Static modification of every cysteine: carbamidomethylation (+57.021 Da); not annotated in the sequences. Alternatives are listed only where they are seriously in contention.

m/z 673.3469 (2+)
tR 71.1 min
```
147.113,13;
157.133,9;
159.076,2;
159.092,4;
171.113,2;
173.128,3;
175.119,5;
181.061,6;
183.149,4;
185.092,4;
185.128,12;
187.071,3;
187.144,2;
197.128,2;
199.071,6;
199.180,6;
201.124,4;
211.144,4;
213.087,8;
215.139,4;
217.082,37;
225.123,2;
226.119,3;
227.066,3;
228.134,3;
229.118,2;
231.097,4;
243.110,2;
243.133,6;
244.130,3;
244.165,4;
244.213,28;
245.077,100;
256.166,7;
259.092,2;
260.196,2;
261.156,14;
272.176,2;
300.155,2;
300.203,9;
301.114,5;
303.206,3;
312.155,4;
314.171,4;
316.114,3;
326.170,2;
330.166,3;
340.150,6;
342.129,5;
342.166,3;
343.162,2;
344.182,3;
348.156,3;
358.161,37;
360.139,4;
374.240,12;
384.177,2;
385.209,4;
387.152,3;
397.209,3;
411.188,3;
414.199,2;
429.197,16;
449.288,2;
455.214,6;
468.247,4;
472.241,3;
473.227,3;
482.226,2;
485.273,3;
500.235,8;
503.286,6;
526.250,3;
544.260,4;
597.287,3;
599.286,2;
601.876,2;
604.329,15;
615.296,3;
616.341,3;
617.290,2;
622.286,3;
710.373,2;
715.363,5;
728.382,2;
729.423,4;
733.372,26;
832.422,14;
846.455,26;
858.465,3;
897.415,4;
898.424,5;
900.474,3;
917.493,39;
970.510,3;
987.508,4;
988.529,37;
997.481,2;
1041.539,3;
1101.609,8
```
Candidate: DELAAIETELNK (very strong, 99%)
Formula: C57H96N14O23
Calculated mass: 1344.6773 Da
Mass error: +1.5 ppm
Explained intensity: 69%
Bonds covered: 10 of 11
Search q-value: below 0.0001
From protein: leucine--tRNA ligase (EHI_161970, C4M6P0)
Position in protein: 21-32
Order not shown by the fragments: D1-E2
Identified fragments: 147.113 y1, 157.133 internal LA-CO, 185.128 internal LA, 213.087 internal ET-H2O, 215.139 internal EL-CO, 217.082 a2, 225.123 internal EL-H2O, 227.066 b2-H2O, 228.134 internal LN, 231.097 internal ET, 243.133 internal EL, 244.130 y2-NH3, 245.077 b2, 256.166 internal LAA, 261.156 y2, 314.171 internal ELA, 326.170 internal IET-H2O, 330.166 a3, 340.150 b3-H2O, 342.129 internal ETE-H2O, 344.182 internal IET, 358.161 b3, 360.139 internal ETE, 374.240 y3, 385.209 internal ELAA, 411.188 b4-H2O, 429.197 b4, 472.241 a5, 473.227 internal IETE, 482.226 b5-H2O, 485.273 y4-H2O, 500.235 b5, 503.286 y4, 604.329 y5, 715.363 y6-H2O, 733.372 y6, 846.455 y7, 900.474 y8-NH3, 917.493 y8, 988.529 y9, 1101.609 y10
Probably co-isolated: EDIEEIIQEAR [z=2] - 175.119 y1, 616.341 y5, 729.423 y6, 858.465 y7, 987.508 y8

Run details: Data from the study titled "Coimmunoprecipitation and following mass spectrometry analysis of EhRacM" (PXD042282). Source organism: Entamoeba histolytica HM-1:IMSS. Conditions of this sample: strain: HM-1:IMSS; material: trophozoites; genotype: HA-EhRacM overexpression; treatment: DSP crosslinking; medium: BIS medium; extract: anti-HA co-immunoprecipitation eluate. Proteins were digested with trypsin. For these measurements the instrument was Orbitrap Fusion Lumos.